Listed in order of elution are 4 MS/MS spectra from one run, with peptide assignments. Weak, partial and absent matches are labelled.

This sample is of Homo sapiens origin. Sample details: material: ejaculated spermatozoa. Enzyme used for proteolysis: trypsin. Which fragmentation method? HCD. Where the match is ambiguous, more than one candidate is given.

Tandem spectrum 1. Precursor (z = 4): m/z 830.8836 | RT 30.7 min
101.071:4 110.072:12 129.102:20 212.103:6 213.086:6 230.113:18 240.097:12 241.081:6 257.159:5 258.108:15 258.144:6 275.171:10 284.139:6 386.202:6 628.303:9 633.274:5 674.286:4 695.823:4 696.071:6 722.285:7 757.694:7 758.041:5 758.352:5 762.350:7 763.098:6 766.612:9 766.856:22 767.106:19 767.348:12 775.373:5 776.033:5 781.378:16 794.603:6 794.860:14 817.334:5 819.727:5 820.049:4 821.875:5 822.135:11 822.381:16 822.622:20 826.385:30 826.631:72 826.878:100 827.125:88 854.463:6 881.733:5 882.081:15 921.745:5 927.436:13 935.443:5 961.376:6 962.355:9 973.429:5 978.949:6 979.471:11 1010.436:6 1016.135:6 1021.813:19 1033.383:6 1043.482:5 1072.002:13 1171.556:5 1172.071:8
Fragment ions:
m/z 275.171: y2
m/z 628.303: y5
m/z 854.463: y7
m/z 935.443: y16²⁺
m/z 1043.482: y18²⁺
m/z 1072.002: y19²⁺
m/z 757.694: y20³⁺
m/z 1171.556: y21²⁺
m/z 781.378: y21³⁺
m/z 819.727: y22³⁺
m/z 881.733: y24³⁺
m/z 1021.813: y27³⁺
m/z 766.612: y27⁴⁺
m/z 258.108: b2
m/z 927.436: b25³⁺
m/z 1016.135: b27³⁺
m/z 129.102: y1-H2O
m/z 257.159: y2-H2O
m/z 258.144: y2-NH3
m/z 386.202: y3-H2O
m/z 240.097: b2-H2O
m/z 241.081: b2-NH3
m/z 961.376: b8-H2O
m/z 962.355: b8-NH3
m/z 1033.383: b9-NH3
m/z 674.286: b12-NH3²⁺
m/z 101.071: a1
m/z 230.113: a2
m/z 826.385: precursor-H2O⁴⁺
m/z 826.631: precursor-NH3⁴⁺
m/z 284.139: int PW
m/z 722.285: int PWHGEN(deam)
m/z 110.072: H immonium
m/z 766.856: y27⁴⁺ 13C
m/z 767.106: y27⁴⁺ 13C2
m/z 826.878: precursor-NH3⁴⁺ 13C
m/z 827.125: precursor-NH3⁴⁺ 13C2
ID: QEPWHGEN(deam)AKGESGQSTNREQDLLSHEQK (prob. 0.70); alternatively QEPWHGENAKGESGQSTN(deam)REQDLLSHEQK (prob. 0.10); alternatively QEPWHGENAKGESGQSTNREQ(deam)DLLSHEQK (prob. 0.05)

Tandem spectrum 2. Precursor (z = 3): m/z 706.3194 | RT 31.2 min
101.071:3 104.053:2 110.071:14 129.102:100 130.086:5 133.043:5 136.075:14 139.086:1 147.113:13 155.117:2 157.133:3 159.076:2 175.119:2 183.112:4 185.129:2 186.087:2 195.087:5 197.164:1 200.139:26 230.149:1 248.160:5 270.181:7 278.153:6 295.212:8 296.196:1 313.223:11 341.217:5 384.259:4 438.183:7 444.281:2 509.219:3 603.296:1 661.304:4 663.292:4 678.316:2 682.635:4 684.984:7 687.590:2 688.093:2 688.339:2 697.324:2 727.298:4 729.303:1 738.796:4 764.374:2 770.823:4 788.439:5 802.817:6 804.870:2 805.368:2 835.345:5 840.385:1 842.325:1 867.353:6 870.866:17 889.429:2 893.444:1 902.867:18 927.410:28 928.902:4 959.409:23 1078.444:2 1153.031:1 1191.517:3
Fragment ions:
m/z 147.113: y1
m/z 278.153: y2
m/z 438.183: y3
m/z 509.219: y4
m/z 727.298: y6
m/z 842.325: y7
m/z 738.796: y12²⁺
m/z 802.817: y13²⁺
m/z 867.353: y14²⁺
m/z 902.867: y15²⁺
m/z 959.409: y16²⁺
m/z 200.139: b2
m/z 313.223: b3
m/z 384.259: b4
m/z 804.870: b14²⁺
m/z 840.385: b15²⁺
m/z 129.102: y1-H2O
m/z 130.086: y1-NH3
m/z 663.292: y6-CH4SO
m/z 770.823: y13-CH4SO²⁺
m/z 835.345: y14-CH4SO²⁺
m/z 870.866: y15-CH4SO²⁺
m/z 927.410: y16-CH4SO²⁺
m/z 183.112: b2-NH3
m/z 295.212: b3-H2O
m/z 296.196: b3-NH3
m/z 684.984: precursor-CH4SO³⁺
m/z 101.071: Q immonium
m/z 104.053: M immonium
m/z 133.043: C(cam) immonium
m/z 136.075: Y immonium
m/z 805.368: b14²⁺ 13C
ID: AKLAEQAERYDDM(ox)AAC(cam)MK (prob. 0.99)
Mass error: -1.1 ppm | Intensity explained: 79% | Stretches of unproven order: A1-K2, A7-D11, M13-A14

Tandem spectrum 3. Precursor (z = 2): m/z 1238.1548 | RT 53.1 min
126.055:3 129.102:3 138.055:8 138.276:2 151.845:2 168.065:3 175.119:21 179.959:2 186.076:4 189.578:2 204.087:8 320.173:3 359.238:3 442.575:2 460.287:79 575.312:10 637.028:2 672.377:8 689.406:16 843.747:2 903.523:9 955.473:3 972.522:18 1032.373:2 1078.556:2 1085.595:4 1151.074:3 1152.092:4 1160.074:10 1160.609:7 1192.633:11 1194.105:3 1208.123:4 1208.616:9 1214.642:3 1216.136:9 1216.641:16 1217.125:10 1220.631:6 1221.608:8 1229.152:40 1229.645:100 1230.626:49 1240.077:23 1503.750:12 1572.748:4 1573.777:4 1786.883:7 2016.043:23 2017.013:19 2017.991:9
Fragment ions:
m/z 175.119: y1
m/z 359.238: y3
m/z 460.287: y4
m/z 575.312: y5
m/z 903.523: y8
m/z 1786.883: y16
m/z 1078.556: y20²⁺
m/z 320.173: b2
m/z 689.406: b6
m/z 972.522: b9
m/z 1085.595: b10
m/z 2016.043: b18
m/z 672.377: b6-NH3
m/z 1229.152: precursor-H2O²⁺
m/z 1229.645: precursor-NH3²⁺
ID: RYAGLKPGELPTC(cam)ESLKDTIAR (prob. 0.90)
Mass error: -0.0 ppm | Intensity explained: 56% | Stretches of unproven order: R1-Y2, A3-K6, P7-E9, P11-E14, S15-K17, I20-A21

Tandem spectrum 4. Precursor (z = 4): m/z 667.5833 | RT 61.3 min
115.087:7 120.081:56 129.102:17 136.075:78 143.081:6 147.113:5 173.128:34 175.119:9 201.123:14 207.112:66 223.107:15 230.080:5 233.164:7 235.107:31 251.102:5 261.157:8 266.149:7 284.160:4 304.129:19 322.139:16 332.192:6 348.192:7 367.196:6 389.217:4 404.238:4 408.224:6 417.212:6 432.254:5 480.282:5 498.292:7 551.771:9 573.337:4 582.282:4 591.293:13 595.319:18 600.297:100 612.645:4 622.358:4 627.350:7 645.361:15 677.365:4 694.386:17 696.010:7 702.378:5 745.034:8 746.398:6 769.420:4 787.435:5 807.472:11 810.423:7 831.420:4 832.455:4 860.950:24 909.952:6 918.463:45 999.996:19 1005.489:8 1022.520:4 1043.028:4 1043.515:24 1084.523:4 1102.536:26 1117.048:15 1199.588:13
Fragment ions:
m/z 175.119: y1
m/z 432.254: y3
m/z 595.319: y4
m/z 694.386: y5
m/z 807.472: y6
m/z 404.238: y6²⁺
m/z 746.398: y12²⁺
m/z 810.423: y13²⁺
m/z 860.950: y14²⁺
m/z 918.463: y15²⁺
m/z 612.645: y15³⁺
m/z 999.996: y16²⁺
m/z 1043.515: y17²⁺
m/z 696.010: y17³⁺
m/z 1117.048: y18²⁺
m/z 745.034: y18³⁺
m/z 235.107: b2
m/z 322.139: b3
m/z 677.365: y5-NH3
m/z 909.952: y15-NH3²⁺
m/z 304.129: b3-H2O
m/z 417.212: b4-H2O
m/z 207.112: a2
m/z 173.128: int SL-CO
m/z 201.123: int SL
m/z 223.107: int YS-CO
m/z 233.164: int LF-CO
m/z 251.102: int YS
m/z 261.157: int LF
m/z 348.192: int SLF
m/z 120.081: F immonium
m/z 136.075: Y immonium
ID: AYSLFSYN(deam)TQGRDNELLVYKER (prob. 0.99)
Mass error: +2.4 ppm | Intensity explained: 65% | Stretches of unproven order: A1-Y2, G11-L16, K20-E21